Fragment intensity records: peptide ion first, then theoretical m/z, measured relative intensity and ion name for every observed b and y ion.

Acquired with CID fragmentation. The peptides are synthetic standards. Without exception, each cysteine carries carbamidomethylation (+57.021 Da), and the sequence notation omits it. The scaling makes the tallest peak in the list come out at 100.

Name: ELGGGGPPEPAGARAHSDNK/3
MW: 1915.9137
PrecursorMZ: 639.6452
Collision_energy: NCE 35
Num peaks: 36
243.134 3 b2
261.156 9 y2
300.155 1 b3
357.177 1 b4
376.183 1 y3
414.198 2 b5
414.210 2 y7++
449.728 1 y8++
463.215 1 y4
471.220 3 b6
478.239 2 y9++
562.284 26 y11++
568.273 1 b7
600.274 1 y5
623.812 1 b14++
626.805 1 y12++
665.325 1 b8
671.311 1 y6
675.331 15 y13++
723.858 100 y14++
727.860 1 b16++
752.369 34 y15++
771.376 1 b17++
780.879 20 y16++
794.368 1 b9
809.390 11 y17++
828.890 8 b18++
837.901 58 y18++
885.911 1 b19++
891.421 1 b10
962.458 1 b11
1019.479 1 b12
1026.508 1 y10
1090.516 1 b13
1123.560 1 y11
1349.656 1 y13

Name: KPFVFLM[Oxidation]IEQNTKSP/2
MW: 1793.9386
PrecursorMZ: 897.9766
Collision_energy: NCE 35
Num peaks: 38
331.198 1 y3
373.223 1 b3
402.198 1 y7++
432.245 1 y4
440.243 1 b7++
472.292 4 b4
496.786 1 b8++
532.258 1 y9++
546.288 1 y5
561.307 1 b9++
588.800 1 y10++
619.360 3 b5
662.334 1 y11++
674.347 1 y6
682.358 2 b11++
711.869 1 y12++
732.444 8 b6
732.881 8 b12++
785.403 1 y13++
796.929 19 b13++
803.389 2 y7
833.929 2 y14++
840.445 100 b14++
879.480 5 b7
916.473 1 y8
992.564 3 b8
1063.509 1 y9
1121.606 7 b9
1176.593 1 y10
1249.665 4 b10
1323.661 2 y11
1363.708 4 b11
1422.730 1 y12
1464.755 6 b12
1569.798 2 y13
1592.850 1 b13
1666.851 1 y14
1679.883 1 b14

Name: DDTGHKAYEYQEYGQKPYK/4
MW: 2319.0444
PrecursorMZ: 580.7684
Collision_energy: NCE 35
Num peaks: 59
204.118 1 y3++
231.061 13 b2
240.806 2 y6+++
242.445 1 b7+++
268.166 3 y4++
295.161 1 y7+++
296.800 2 b8+++
310.176 5 y2
332.109 5 b3
332.195 5 y5++
338.175 1 y8+++
360.706 9 y6++
363.164 5 b7++
389.130 5 b4
394.168 5 b10+++
407.229 22 y3
435.215 16 y10+++
442.237 100 y7++
444.696 11 b8++
478.230 4 y11+++
506.759 12 y8++
509.217 21 b9++
526.189 9 b5
532.584 17 y12+++
534.223 3 b13+++
535.324 10 y4
553.230 17 b14+++
556.263 11 y13+++
570.788 16 y9++
590.749 8 b10++
638.615 6 b16+++
644.648 60 y15+++
652.320 91 y10++
654.284 21 b6
654.778 21 b11++
716.841 56 y11++
719.299 97 b12++
720.404 47 y6
725.320 24 b18+++
725.321 24 b7
735.680 14 y18+++
798.372 42 y12++
829.342 4 b14++
833.891 29 y13++
883.467 14 y7
888.385 3 b8
893.371 11 b15++
957.419 4 b16++
994.979 1 y16++
1005.945 1 b17++
1012.510 9 y8
1017.427 5 b9
1045.503 1 y17++
1087.477 1 b18++
1140.568 1 y9
1180.491 1 b10
1303.632 1 y10
1308.549 1 b11
1437.592 1 b12

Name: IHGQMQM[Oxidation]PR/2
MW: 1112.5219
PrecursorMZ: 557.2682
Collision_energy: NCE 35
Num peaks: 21
175.119 1 y1
251.150 38 b2
272.172 5 y2
274.136 1 y4++
284.139 1 b5++
308.172 5 b3
339.657 1 y5++
419.207 5 y3
421.686 1 b7++
432.197 1 y7++
436.230 5 b4
470.212 2 b8++
500.726 62 y8++
567.271 3 b5
678.306 10 y5
695.329 5 b6
806.365 8 y6
842.365 5 b7
863.386 100 y7
939.418 1 b8
1000.445 1 y8